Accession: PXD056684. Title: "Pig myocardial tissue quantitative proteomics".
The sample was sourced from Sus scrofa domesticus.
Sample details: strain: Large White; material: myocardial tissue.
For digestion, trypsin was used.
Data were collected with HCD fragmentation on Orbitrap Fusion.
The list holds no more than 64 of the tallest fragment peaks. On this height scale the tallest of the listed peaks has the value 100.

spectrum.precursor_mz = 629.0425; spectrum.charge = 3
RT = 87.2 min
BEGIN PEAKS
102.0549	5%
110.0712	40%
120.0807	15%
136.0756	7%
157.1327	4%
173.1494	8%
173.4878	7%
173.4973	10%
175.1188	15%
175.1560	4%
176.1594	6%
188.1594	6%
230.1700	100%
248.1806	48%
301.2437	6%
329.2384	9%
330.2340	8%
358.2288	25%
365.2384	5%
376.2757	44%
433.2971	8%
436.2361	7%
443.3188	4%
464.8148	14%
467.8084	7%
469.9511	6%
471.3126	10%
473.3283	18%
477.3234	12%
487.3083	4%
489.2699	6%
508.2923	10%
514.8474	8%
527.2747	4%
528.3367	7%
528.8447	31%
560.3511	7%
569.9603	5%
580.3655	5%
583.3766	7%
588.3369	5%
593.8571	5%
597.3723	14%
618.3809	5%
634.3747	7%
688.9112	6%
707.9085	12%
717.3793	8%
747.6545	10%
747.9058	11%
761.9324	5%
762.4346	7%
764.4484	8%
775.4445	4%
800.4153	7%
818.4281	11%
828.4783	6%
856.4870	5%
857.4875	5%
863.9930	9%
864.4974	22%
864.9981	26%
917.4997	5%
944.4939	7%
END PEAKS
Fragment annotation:
y1: 376.2757
y4++: 467.8084
y7++: 634.3747
y8++: 707.9085
y9++: 764.4484
b1: 358.2288
b2: 471.3126
b3: 618.3809
a1: 330.2340
a2: 443.3188
imm E: 102.0549
imm F: 120.0807
cleaved tag: 230.1700
Putative peptide: [+229.1629]-QIFGFESNK[+229.1629]K[+229.1629] [0.99]
Chemical formula: C79[13C]12H144N17[15N]3O22
Error: -1.1 ppm
Bonds covered: 5 of 9
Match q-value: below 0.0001
Stretches of unproven order: G4-E6, S7-K9